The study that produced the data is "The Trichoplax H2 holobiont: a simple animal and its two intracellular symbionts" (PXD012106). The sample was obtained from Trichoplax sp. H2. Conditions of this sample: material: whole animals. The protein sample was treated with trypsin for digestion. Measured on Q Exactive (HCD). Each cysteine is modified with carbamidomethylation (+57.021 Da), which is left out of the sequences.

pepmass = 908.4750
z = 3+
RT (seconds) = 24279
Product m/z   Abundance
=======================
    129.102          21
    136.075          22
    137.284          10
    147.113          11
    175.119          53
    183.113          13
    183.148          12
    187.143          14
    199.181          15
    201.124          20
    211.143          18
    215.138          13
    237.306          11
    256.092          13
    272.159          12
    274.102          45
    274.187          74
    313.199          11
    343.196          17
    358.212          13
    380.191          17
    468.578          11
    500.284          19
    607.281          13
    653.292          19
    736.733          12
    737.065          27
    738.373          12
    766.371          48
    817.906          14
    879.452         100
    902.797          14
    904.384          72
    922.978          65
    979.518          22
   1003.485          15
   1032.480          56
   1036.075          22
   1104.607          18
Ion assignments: 175.12: y1, 183.15: internal-LP-CO, 187.14: internal-TI-CO, 211.14: internal-LP, 215.14: internal-TI, 256.09: b3-H2O, 272.16: internal-GTI, 274.10: b3, 274.19: y2, 343.20: internal-LTQ, 358.21: internal-PLF, 380.19: internal-IEH, 500.28: y4, 653.29: b6, 738.37: a7, 766.37: b7, 817.91: y13++, 879.45: b8, 902.80: precursor-NH3+++, 904.38: y7, 922.98: y15++, 979.52: y16++, 1032.48: y8, 1036.08: y17++, 1104.61: y18++
Suggested sequence: DGTIEHLLPLFLTQLKDECPEVR (confident, 99%)
Calculated monoisotopic mass: 2722.4000 Da | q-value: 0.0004 | From protein: Phosphatase PP2A regulatory subunit A/Splicing factor 3B subunit 1-like HEAT repeat domain-containing protein (TRIADDRAFT_35913, B3RW79) | Position in protein: 359-381 | Stretches of unproven order: D1-T3, I4-E5, P9-L10, F11-L15, D17-C19, P20-E21